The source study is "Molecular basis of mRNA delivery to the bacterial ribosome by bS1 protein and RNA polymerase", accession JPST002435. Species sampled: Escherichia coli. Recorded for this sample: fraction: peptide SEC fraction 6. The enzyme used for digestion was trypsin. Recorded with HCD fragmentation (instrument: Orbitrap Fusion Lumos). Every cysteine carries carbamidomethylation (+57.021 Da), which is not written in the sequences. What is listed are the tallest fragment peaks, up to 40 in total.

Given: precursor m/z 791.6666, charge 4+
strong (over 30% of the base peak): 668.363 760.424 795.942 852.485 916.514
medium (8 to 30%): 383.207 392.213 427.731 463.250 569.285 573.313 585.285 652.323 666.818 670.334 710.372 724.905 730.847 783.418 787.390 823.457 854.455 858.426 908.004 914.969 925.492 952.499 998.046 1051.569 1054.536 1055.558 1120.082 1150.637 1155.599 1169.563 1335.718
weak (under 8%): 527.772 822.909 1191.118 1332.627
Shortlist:
1. GHAGFVTLAAEDYQLAALGQVVELHNVGQR 99%
Theoretical neutral mass: 3162.6210 Da | Backbone bonds with an ion: 19 of 29 | Taxon: Escherichia coli | Order taken from the database: G1-V6, G19-Q20, N26-R30
Interpreted peaks:
383.21  b8-H2O^2+
392.21  b8^2+
427.73  b9^2+
463.25  b10^2+
527.77  b11^2+
569.29  b6
573.31  y5
585.29  b12^2+
652.32  b7-H2O
666.82  b13^2+
668.36  y12^2+
670.33  b7
710.37  y6
724.91  y13^2+
730.85  b14^2+
760.42  y14^2+
783.42  b8
787.39  b15^2+
795.94  y15^2+
822.91  b16^2+
823.46  y7
852.49  y16^2+
854.46  b9
858.43  b17^2+
908.00  y17-NH3^2+
914.97  b18^2+
916.51  y17^2+
925.49  b10
952.50  y8
998.05  y18^2+
1051.57  y9
1054.54  b11
1055.56  y19^2+
1120.08  y20^2+
1150.64  y10
1155.60  y21^2+
1169.56  b12
1191.12  y22^2+
1332.63  b13
1335.72  y12